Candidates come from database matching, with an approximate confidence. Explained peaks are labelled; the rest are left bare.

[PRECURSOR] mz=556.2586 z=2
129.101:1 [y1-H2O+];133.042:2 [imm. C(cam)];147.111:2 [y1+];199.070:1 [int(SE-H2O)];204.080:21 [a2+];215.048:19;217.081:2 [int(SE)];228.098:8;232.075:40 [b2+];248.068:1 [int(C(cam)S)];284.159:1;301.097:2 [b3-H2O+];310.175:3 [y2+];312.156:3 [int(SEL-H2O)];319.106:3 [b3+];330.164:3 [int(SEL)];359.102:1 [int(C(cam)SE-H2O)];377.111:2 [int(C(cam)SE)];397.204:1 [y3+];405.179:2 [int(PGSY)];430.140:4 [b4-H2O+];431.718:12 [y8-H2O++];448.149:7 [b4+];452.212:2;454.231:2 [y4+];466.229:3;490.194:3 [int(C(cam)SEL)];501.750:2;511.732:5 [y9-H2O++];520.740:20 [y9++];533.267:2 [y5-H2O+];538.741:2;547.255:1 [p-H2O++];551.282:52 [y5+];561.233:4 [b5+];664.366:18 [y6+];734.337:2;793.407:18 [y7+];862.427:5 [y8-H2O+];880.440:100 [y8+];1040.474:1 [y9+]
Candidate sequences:
1. AC(cam)SELPGSYK, 99%
Mods: carbamidomethylation on C2
Molecular formula: C47H74N12O17S
Cleavages seen: 9 of 9
Taxon: Schizosaccharomyces pombe
Measured neutral mass: 1110.503 Da
Residues whose order the peaks leave open: none

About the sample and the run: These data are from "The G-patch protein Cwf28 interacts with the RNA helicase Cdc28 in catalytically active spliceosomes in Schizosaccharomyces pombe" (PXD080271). The sample comes from Schizosaccharomyces pombe. The study asks which proteins associate with the essential fission yeast G-patch protein Cwf28, to place it within the spliceosome. Native Cwf28-containing complexes were isolated by tandem affinity purification from a TAP-tagged strain and identified by LC-MS/MS. Two biological replicates were each measured in technical duplicate, with no control pulldown. Conditions of this sample: strain: h- cwf28-TAP::KanMX4; genotype: Cwf28 C-terminally TAP-tagged; material: tandem affinity purification eluate from cells; treatment: bait: Cwf28-TAP; medium: YE + 5S, 32 °C; extract: tandem affinity purification, tryptic digest. Peptides were produced with trypsin as the protease. Note that the data were acquired on LTQ Orbitrap Elite with HCD fragmentation.